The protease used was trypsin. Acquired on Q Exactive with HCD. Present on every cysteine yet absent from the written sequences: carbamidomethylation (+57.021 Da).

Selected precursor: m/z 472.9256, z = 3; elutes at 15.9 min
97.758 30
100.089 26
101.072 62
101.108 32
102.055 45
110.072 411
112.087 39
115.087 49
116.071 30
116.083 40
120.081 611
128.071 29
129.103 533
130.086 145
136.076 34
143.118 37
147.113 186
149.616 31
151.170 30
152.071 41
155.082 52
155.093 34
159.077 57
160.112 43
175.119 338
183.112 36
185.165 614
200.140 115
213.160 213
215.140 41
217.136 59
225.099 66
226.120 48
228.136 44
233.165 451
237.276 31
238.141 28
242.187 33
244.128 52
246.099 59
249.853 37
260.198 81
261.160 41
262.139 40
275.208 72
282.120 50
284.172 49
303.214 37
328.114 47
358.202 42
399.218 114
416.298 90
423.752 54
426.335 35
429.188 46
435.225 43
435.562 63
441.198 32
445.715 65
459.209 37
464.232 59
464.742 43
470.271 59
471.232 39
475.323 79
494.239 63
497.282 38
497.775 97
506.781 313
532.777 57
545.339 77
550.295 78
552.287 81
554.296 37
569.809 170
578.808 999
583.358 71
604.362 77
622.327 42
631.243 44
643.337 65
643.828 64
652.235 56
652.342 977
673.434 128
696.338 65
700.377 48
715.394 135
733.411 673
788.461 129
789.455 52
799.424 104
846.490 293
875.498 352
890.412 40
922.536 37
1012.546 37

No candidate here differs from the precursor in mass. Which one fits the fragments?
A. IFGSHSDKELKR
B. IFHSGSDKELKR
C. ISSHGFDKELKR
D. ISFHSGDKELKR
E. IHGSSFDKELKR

A (IFGSHSDKELKR).

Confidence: very strong, 99%
Interpreted peaks:
m/z 101.108: K immonium
m/z 102.055: E immonium
m/z 110.072: H immonium
m/z 112.087: R-NH3 immonium
m/z 120.081: F immonium
m/z 175.119: y1
m/z 200.140: y3-NH3++
m/z 225.099: int(SH)
m/z 233.165: a2
m/z 242.187: int(LK)
m/z 244.128: int(DK)
m/z 261.160: b2
m/z 282.120: int(GSH)
m/z 303.214: y2
m/z 416.298: y3
m/z 429.188: int(FGSH)
m/z 497.775: y8-H2O++
m/z 506.781: y8++
m/z 545.339: y4
m/z 550.295: y9++
m/z 578.808: y10++
m/z 643.337: y11-H2O++
m/z 643.828: y11-NH3++
m/z 652.342: y11++
m/z 673.434: y5
m/z 788.461: y6
m/z 875.498: y7
m/z 1012.546: y8